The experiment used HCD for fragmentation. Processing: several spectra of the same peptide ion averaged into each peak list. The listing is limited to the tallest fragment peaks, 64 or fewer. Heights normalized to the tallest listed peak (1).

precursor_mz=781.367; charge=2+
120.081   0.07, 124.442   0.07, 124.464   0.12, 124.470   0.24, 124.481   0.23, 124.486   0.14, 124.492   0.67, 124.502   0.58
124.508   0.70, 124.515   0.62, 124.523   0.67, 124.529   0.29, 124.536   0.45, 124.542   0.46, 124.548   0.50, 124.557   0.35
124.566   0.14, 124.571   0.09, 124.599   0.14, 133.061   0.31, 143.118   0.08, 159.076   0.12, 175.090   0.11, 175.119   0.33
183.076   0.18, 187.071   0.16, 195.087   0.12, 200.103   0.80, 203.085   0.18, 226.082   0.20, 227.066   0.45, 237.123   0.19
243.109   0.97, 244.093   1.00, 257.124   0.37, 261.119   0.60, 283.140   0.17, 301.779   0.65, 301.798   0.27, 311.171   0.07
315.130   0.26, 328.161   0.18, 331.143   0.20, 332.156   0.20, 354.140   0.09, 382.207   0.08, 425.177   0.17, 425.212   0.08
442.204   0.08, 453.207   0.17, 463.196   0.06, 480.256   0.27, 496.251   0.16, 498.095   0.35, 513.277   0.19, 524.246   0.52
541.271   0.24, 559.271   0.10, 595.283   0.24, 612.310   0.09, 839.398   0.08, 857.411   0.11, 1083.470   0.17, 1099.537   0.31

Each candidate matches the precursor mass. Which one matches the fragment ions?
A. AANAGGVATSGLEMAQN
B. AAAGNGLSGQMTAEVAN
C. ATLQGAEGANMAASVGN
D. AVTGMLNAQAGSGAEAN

Candidate A. b and y ions with a match: 11 for A, 2 for B, 1 for C and 1 for D.

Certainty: very high, 99%
Fragment matches:
133.06,y1
243.11,y2-H2O
244.09,y2-NH3
257.12,b3
261.12,y2
315.13,y3-NH3
328.16,b4
331.14,int MAQ
332.16,y3
425.18,b6-NH3
442.20,b6
463.20,y4
513.28,a7
524.25,b7-NH3
541.27,b7
595.28,b8-NH3
612.31,b8
839.40,b11-H2O
857.41,b11
1099.54,b13